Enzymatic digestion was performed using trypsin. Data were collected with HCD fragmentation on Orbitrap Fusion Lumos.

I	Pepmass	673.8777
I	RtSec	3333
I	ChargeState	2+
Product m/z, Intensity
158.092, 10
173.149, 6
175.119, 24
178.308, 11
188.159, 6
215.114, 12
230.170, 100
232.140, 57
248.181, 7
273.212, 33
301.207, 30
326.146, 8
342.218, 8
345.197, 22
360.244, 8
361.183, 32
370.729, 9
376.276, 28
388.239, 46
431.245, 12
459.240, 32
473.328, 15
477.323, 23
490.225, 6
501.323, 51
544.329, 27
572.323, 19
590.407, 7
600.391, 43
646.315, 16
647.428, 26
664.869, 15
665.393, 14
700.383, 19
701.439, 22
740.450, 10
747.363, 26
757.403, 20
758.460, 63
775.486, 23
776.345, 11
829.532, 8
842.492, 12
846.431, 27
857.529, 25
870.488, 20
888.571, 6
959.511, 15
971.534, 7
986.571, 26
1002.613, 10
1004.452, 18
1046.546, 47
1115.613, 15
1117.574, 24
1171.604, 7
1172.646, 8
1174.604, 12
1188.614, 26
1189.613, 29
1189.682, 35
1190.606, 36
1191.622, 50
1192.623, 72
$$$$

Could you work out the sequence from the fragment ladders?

Precursor record: m/z 673.8777 | charge 2+ | neutral mass 1345.741 Da.

Series: y; read from: C-terminus; start: water plus a proton (19.018):
y1 175.119: +156.101 = R
y2 232.140: +57.021 = G
y3 361.183: +129.043 = E
y4 490.225: +129.042 = E
y? 646.315: +156.090 = a gap (could be R, or G + V, in either order)
y? 747.363: +101.048 = T
y? 846.431: +99.068 = V
y? 959.511: +113.080 = L/I
y? 1046.546: +87.035 = S
What is left from the last y ion to MH+: 300.20 = A with the terminal +229.16

b ladder from the N-terminus, baseline proton = 1.007:
b1 301.207: +300.200 = A with the terminal +229.16
b2 388.239: +87.032 = S
b3 501.323: +113.084 = L/I
b4 600.391: +99.068 = V
b5 701.439: +101.048 = T
b6 758.460: +57.021 = G
b7 857.529: +99.069 = V
b8 986.571: +129.042 = E
b9 1115.613: +129.042 = E
Subtract the last b ion from the whole peptide (MH+, less water): 213.12 = a gap (could be G + R, or N + V, in either order)

Calculated mass 1345.740 Da; matched peptide [+229.1629]-ASIVTGVEEGR. The steps do not tell L from I, so the letters chosen there are not shown by the ladders.

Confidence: very high, 99%
Marked peaks:
m/z 158.092: y1-NH3
m/z 175.119: y1
m/z 215.114: y2-NH3
m/z 230.170: whole tag
m/z 232.140: y2
m/z 273.212: a1
m/z 301.207: b1
m/z 360.244: a2
m/z 361.183: y3
m/z 388.239: b2
m/z 473.328: a3
m/z 490.225: y4
m/z 501.323: b3
m/z 600.391: b4
m/z 646.315: y6
m/z 664.869: p-H2O 2+
m/z 701.439: b5
m/z 740.450: b6-H2O
m/z 747.363: y7
m/z 758.460: b6
m/z 829.532: a7
m/z 846.431: y8
m/z 857.529: b7
m/z 959.511: y9
m/z 986.571: b8
m/z 1046.546: y10
m/z 1115.613: b9